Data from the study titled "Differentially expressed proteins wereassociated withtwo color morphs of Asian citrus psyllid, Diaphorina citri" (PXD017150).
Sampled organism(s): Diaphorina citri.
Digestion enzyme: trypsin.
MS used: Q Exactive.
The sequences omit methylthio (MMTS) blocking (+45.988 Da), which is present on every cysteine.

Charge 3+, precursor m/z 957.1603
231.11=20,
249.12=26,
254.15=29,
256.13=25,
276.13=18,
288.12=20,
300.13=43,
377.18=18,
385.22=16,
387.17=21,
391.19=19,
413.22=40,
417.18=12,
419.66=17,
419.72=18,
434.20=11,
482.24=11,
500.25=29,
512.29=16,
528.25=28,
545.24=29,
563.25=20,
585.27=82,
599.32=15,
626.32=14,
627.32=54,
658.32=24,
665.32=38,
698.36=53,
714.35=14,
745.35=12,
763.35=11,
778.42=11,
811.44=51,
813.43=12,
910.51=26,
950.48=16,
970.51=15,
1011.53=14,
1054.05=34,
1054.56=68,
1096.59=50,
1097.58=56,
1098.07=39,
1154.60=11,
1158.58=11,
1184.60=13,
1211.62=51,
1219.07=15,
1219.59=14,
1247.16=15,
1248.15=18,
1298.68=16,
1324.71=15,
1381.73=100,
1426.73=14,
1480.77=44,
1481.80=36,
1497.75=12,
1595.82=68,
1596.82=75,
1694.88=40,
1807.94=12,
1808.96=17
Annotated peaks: y3 +SER = 391.19 | y4 +H = 528.25 | y5 +G = 585.27 | y6 +L = 698.36 | y7 +I = 811.44 | y8 +V = 910.51 | y9 +W = 1096.59 | y10 +D = 1211.62 | y11 +I = 1324.71 | y12 +G = 1381.73 | y13 +V = 1480.77 | y14 +D = 1595.82 | y15 +V = 1694.88 | y16 +L = 1807.94 | y19^2 +PAM = 1054.05 | y20^2 +S = 1097.58 | y23^2 +GEL = 1247.16 | b3 +GAF = 276.13 | b4 +T = 377.18 | b5 +G = 434.20 | b6 +E = 563.25 | b8 +LS = 763.35 | b6-H2O = 545.24 | b7-H2O = 658.32 | b8-H2O = 745.35 | int(FT-H2O) = 231.11 | int(FT) = 249.12 | int(SPA) = 256.13 | int(TGE) = 288.12 | int(PAM) = 300.13 | int(SPAM) = 387.17 | int(PAML) = 413.22 | int(PAMLV) = 512.29 | int(PAMLVD) = 627.32 | y19^2 13C = 1054.56 | y14 13C = 1596.82
Peptide candidates: {"GAFTGELSPAMLVDVGIDWVILGHSER": "99%"}
Modifications: none | Monoisotopic mass: 2868.4480 Da | Explained intensity: 72% | Bonds covered: 20 of 26 | Organism: Diaphorina citri | Residues whose order the peaks leave open: G1-F3, P9-M11, S25-R27